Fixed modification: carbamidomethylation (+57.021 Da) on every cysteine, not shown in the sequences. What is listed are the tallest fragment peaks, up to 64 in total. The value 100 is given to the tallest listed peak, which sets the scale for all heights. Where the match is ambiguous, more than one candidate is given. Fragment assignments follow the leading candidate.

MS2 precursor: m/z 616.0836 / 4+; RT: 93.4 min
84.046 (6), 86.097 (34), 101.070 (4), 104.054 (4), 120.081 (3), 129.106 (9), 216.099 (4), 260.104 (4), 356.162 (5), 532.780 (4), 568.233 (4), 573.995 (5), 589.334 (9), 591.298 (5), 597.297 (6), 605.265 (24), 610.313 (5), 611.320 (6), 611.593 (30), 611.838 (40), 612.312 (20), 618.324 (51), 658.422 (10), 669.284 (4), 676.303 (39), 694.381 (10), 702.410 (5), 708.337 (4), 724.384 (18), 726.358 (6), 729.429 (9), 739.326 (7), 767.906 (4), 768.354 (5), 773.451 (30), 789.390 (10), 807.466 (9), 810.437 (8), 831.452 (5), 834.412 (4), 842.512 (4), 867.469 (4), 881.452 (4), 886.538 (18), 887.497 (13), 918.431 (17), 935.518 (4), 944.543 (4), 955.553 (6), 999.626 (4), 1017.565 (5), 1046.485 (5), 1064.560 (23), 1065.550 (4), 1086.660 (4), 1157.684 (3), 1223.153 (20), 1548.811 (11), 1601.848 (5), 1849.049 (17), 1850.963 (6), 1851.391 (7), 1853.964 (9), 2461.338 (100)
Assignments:
mz,ion
86.097,imm(L/I)
101.070,a1
104.054,imm(M)
120.081,imm(F)
356.162,b3-NH3
611.593,precursor-H2O^4
611.838,precursor-NH3^4
658.422,y5
724.384,b6-H2O
767.906,y13^2
773.451,y6
886.538,y7
999.626,y8
1086.660,y9
1157.684,y10
Call: QLMQQLGKDFDASLLDEKLLR
Chance of being right: 90%
Modified residues: none
Precursor mass error: +0.3 ppm
Matched intensity: 28%
Neutral mass: 2460.305 Da

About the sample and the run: Derived from Pseudomonas fluorescens. Pseudomonas fluorescens isolates from an apple packhouse that inhibit Listeria on solid media were profiled by whole-cell lysate proteomics to compare secretion system proteins, especially the type VI secretion system, among strains. Four strains were analysed. The digestion used trypsin. Data were collected on TripleTOF 6600.